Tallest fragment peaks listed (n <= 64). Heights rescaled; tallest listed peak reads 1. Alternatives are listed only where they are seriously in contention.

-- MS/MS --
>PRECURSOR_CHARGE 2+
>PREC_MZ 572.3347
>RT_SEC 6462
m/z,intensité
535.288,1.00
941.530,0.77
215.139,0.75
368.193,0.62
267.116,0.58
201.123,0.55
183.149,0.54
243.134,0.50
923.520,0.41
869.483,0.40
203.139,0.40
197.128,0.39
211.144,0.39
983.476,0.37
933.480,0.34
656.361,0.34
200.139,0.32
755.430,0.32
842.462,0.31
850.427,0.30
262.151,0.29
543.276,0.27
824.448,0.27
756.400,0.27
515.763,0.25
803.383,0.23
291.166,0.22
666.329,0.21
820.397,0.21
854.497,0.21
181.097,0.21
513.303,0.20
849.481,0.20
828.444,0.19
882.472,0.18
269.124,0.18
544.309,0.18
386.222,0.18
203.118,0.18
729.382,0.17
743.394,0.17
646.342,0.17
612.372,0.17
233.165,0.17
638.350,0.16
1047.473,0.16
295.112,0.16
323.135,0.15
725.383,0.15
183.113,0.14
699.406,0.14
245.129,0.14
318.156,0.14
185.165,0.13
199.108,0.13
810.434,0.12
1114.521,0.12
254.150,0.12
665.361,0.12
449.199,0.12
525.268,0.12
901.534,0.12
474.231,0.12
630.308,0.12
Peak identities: 203.139: y2 +IA; 901.534: y9; 243.134: b2 +IE; 543.276: b5 +DGK; 656.361: b6 +I; 755.430: b7 +V; 854.497: b8 +V; 941.530: b9 +S; 525.268: b5-H2O; 638.350: b6-H2O; 923.520: b9-H2O; 215.139: a2
Best match: IEDGKIVVSIA
Estimated confidence: 99%
Could also be: none
Molecular formula: C51H90N12O17; Monoisotopic mass: 1142.6547 Da; Mass error: +0.1 ppm; Explained intensity: 25%; Bond coverage: 6 of 10; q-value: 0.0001; From protein: Cytochrome b6-f complex iron-sulfur subunit (petC, Q9F722); Location: 171-181

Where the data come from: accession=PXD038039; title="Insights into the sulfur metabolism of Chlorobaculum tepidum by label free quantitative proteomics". Species: Chlorobaculum tepidum TLS. Sample details: material: whole cell lysate; time: 20 hours post incubation. Proteins were subjected to digestion with trypsin. Acquired with HCD fragmentation.